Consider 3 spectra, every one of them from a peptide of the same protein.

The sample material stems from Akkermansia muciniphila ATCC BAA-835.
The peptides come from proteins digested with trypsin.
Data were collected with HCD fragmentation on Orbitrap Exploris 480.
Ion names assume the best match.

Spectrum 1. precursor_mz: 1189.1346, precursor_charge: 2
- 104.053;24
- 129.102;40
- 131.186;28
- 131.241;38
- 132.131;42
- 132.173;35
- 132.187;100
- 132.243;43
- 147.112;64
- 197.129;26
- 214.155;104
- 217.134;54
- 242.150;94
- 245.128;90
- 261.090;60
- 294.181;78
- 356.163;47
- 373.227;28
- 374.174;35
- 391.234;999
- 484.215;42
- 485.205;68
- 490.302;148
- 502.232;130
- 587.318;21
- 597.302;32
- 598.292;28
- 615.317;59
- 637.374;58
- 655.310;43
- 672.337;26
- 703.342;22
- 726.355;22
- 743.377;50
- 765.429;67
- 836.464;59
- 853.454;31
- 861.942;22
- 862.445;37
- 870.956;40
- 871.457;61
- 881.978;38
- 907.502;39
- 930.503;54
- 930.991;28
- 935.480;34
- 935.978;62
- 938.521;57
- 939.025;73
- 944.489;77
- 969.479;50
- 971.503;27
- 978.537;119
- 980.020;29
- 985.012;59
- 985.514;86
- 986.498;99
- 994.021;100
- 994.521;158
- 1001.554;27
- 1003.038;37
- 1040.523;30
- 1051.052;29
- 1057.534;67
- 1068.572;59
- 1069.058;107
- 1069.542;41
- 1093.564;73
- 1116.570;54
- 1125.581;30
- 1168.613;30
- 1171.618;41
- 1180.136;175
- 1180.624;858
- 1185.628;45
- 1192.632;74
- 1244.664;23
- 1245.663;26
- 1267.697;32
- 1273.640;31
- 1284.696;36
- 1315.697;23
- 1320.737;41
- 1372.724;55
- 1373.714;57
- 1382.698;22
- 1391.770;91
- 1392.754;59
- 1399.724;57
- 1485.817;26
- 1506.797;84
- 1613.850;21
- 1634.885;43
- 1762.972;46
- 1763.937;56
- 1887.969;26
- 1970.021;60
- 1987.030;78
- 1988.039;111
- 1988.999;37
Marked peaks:
y1 147.112
y2 294.181
y3 391.234
y4 490.302
y5 637.374
y7 765.429
y8 836.464
y9 907.502
y10 978.537
y11 1093.564
y12 1192.632
y13 1320.737
y14 1391.770
y15 1506.797
y16 1634.885
y18 2+ 881.978
y19 2+ 938.521
y20 2+ 1003.038
y21 2+ 1068.572
b2 242.150
b4 502.232
b5 615.317
b6 672.337
b7 743.377
b9 986.498
b10 1057.534
b11 1185.628
b12 1284.696
b13 1399.724
b18 2+ 870.956
b19 1887.969
b19 2+ 944.489
b20 1987.030
b20 2+ 994.021
y1-H2O 129.102
y20-NH3 1988.039
y20-NH3 2+ 994.521
b3-NH3 356.163
b4-NH3 485.205
b5-H2O 597.302
b5-NH3 598.292
b6-NH3 655.310
b7-NH3 726.355
b9-NH3 969.479
b11-NH3 1168.613
b13-NH3 1382.698
b18-H2O 2+ 861.942
b18-NH3 2+ 862.445
b19-H2O 2+ 935.480
b19-NH3 2+ 935.978
b20-NH3 1970.021
b20-H2O 2+ 985.012
b20-NH3 2+ 985.514
a2 214.155
a5 587.318
parent-H2O 2+ 1180.136
parent-NH3 2+ 1180.624
int. VP 197.129
int. PF-CO 217.134
int. PF 245.128
int. ME 261.090
int. IME 374.174
M immonium 104.053
b18 2+ iso1 871.457
y19 2+ iso1 939.025
Candidate: QIMELGAKDAKVDAAAGAFVPFK
Posterior probability: 99%
Also possible: none in contention

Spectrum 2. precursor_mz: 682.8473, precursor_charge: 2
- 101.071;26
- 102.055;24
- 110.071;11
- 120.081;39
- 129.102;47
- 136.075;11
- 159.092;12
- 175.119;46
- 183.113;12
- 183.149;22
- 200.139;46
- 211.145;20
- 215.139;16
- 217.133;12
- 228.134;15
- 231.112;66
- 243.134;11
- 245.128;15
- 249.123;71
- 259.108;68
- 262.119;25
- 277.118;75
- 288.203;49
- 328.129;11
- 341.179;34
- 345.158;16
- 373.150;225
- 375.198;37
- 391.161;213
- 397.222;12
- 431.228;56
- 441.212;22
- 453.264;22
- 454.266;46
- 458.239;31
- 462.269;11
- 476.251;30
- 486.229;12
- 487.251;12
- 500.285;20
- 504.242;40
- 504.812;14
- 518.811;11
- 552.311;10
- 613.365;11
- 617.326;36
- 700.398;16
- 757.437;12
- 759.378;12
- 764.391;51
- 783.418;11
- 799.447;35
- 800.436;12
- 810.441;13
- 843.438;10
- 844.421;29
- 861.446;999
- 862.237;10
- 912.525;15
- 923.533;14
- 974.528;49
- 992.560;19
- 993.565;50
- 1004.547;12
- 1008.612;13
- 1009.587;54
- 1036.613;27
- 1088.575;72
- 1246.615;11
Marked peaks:
y1 175.119
y3 375.198
y5 617.326
y6 764.391
y7 2+ 431.228
y8 974.528
y9 1088.575
b2 277.118
b3 391.161
b4 504.242
b7 861.446
b2-H2O 259.108
b3-H2O 373.150
b4-H2O 486.229
b7-H2O 843.438
b7-NH3 844.421
a1 102.055
a2 249.123
a4 476.251
int. IP-CO 183.149
int. NI-CO 200.139
int. IP 211.145
int. LE-CO 215.139
int. PF-CO 217.133
int. NI 228.134
int. LE 243.134
int. PF 245.128
int. FN 262.119
F immonium 120.081
Candidate: EFNIPFLEAER
Posterior probability: 99%
Also possible: none in contention

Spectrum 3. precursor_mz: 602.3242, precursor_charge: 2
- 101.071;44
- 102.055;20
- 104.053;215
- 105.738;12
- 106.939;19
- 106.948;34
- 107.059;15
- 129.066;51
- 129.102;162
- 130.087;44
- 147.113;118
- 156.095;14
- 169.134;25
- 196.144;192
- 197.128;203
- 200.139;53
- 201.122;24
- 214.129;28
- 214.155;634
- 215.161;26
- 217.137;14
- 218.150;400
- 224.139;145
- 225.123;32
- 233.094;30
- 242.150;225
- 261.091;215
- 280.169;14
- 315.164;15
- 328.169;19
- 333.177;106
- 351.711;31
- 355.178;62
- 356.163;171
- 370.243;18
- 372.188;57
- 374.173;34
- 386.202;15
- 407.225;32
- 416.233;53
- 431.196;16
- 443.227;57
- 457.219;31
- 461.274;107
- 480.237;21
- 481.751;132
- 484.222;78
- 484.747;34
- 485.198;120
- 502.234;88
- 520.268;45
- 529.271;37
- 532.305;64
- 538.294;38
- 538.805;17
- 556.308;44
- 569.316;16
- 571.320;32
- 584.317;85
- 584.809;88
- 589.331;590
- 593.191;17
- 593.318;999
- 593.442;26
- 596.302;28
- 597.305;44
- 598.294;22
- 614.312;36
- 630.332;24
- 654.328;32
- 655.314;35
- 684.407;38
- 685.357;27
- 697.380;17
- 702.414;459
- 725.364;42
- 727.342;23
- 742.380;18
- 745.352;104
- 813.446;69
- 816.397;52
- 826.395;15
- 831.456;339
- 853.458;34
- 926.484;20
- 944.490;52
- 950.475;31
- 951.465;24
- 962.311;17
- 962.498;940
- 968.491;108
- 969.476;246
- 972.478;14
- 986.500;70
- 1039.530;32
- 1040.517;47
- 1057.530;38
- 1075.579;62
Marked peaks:
y1 147.113
y2 218.150
y3 333.177
y4 461.274
y5 532.305
y6 589.331
y7 702.414
y7 2+ 351.711
y8 831.456
y8 2+ 416.233
y9 962.498
y9 2+ 481.751
y10 1075.579
y10 2+ 538.294
b2 242.150
b4 502.234
b9 986.500
b10 1057.530
b10 2+ 529.271
y1-H2O 129.102
y1-NH3 130.087
y2-H2O 200.139
y2-NH3 201.122
y3-H2O 315.164
y6-H2O 571.320
y7-H2O 684.407
y8-H2O 813.446
y8-H2O 2+ 407.225
y9-H2O 944.490
b2-H2O 224.139
b2-NH3 225.123
b3-H2O 355.178
b3-NH3 356.163
b4-H2O 484.222
b5-H2O 597.305
b5-NH3 598.294
b6-H2O 654.328
b6-NH3 655.314
b7-H2O 725.364
b8-H2O 853.458
b9-H2O 968.491
b9-NH3 969.476
b9-H2O 2+ 484.747
b10-H2O 1039.530
b10-NH3 1040.517
b10-H2O 2+ 520.268
a1 101.071
a2 214.155
parent-H2O 2+ 593.318
int. GA 129.066
int. ME-CO 233.094
int. ME 261.091
int. LGAK 370.243
int. GAKD 372.188
int. IME 374.173
int. AKDA 386.202
int. MELG 431.196
E immonium 102.055
M immonium 104.053
a2 iso1 215.161
Candidate: QIMELGAKDAK
Posterior probability: 99%
Also possible: none in contention

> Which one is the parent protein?
Cell division protein FtsA (Amuc_1101, B2UR42).

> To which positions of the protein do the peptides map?
EFNIPFLEAER (201-211), QIMELGAKDAK (557-567), QIMELGAKDAKVDAAAGAFVPFK (557-579).

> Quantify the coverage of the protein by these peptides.
Together they cover 34 out of 594 residues (6%).